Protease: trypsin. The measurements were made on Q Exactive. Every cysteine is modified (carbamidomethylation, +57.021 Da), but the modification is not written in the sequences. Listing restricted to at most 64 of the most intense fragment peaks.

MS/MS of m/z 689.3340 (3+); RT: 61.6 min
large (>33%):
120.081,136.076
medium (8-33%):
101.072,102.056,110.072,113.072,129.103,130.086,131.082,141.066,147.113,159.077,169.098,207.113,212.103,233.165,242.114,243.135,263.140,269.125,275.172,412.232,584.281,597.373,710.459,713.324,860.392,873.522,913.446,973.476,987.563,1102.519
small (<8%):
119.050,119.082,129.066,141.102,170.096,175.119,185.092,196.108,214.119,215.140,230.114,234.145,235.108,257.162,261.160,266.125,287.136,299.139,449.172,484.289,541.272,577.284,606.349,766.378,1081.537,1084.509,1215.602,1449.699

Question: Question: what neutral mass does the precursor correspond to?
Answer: The expression (m/z − 1.00728) × 3 evaluates to 2064.980 Da.

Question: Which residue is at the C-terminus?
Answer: Lysine (K).

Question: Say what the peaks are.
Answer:
mz,ion
147.113,y1 +K
275.172,y2 +Q
412.232,y3 +H
584.281,y5 +GD
713.324,y6 +E
860.392,y7 +F
973.476,y8 +L
1102.519,y9 +E
1215.602,y10 +L
1449.699,y12 +SF
159.077,b2 +GT
129.103,y1-H2O
130.086,y1-NH3
257.162,y2-H2O
1084.509,y9-H2O
141.066,b2-H2O
242.114,b3-H2O
299.139,b4-H2O
131.082,a2
207.113,internal-SF-CO
212.103,internal-TQ-H2O
215.140,internal-LE-CO
230.114,internal-TQ
233.165,internal-FL-CO
235.108,internal-SF
243.135,internal-LE
261.160,internal-FL
266.125,internal-HQ
269.125,internal-GTQ-H2O
287.136,internal-GTQ
101.072,imm(Q)
102.056,imm(E)
110.072,imm(H)
120.081,imm(F)

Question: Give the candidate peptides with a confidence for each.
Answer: GTTGTQASFLELFEGDHQK
Confidence: 0.99
Another precursor seems to contribute: VRVELLYNPAFCSLATSK/3 at m/z 690.04, with y2 234.145, b4 484.289, b5 597.373, y6 606.349, b6 710.459, y7 766.378, b7 873.522, y8 913.446, b8 987.563, y10 1081.537